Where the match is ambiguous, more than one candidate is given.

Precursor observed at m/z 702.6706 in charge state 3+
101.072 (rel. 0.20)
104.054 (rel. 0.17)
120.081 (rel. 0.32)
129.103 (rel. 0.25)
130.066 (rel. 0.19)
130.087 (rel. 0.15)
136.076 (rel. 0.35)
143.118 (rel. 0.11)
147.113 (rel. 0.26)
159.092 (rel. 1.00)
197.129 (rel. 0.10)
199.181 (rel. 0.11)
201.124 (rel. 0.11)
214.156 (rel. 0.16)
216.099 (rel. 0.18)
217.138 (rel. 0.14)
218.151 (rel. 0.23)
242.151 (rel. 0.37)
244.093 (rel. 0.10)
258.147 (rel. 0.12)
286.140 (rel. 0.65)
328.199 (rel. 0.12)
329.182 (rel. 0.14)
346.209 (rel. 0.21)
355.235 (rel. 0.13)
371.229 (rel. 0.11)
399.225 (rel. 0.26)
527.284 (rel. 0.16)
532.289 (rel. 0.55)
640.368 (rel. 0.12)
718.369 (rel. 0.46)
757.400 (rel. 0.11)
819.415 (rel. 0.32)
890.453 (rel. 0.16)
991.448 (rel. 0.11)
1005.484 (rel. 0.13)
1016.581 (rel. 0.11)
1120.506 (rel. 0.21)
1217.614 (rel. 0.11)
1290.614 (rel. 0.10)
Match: GDILQIMSQDDATWWQAK
How sure: 99%
Chemical formula: C93H140N24O30S; Share of listed intensity explained: 79%; Cleavages seen: 13 of 17; Protein: MAGUK p55 subfamily member 7 (MPP7, Q5T2T1); Protein positions: 259-276; Organism: Homo sapiens; Measured neutral mass: 2104.990 Da
Fragment annotation: y(1) +K = 147.113, y(2) +A = 218.151, y(3) +Q = 346.209, y(4) +W = 532.289, y(5) +W = 718.369, y(6) +T = 819.415, y(7) +A = 890.453, y(8) +D = 1005.484, y(9) +D = 1120.506, b(3) +GDI = 286.140, b(4) +L = 399.225, b(5) +Q = 527.284, b(6) +I = 640.368, y(1)-18 = 129.103, y(1)-17 = 130.087, y(2)-17 = 201.124, y(3)-18 = 328.199, y(3)-17 = 329.182, a(3) = 258.147, a(4) = 371.229, internal LQ-28 = 214.156, internal SQ = 216.099, internal LQ = 242.151, internal QD = 244.093, internal ILQ = 355.235, imm Q = 101.072, imm M = 104.054, imm W = 159.092

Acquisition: Sample source (organism): Homo sapiens. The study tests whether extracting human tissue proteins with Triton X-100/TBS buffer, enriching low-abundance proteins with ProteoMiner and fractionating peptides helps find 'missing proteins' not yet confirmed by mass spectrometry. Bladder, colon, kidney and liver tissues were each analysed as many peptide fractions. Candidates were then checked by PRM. Recorded for this sample: material: kidney tissue; method: LC-MS/MS, Q Exactive HF. The proteins were cleaved with trypsin. Peptide fragmentation: HCD.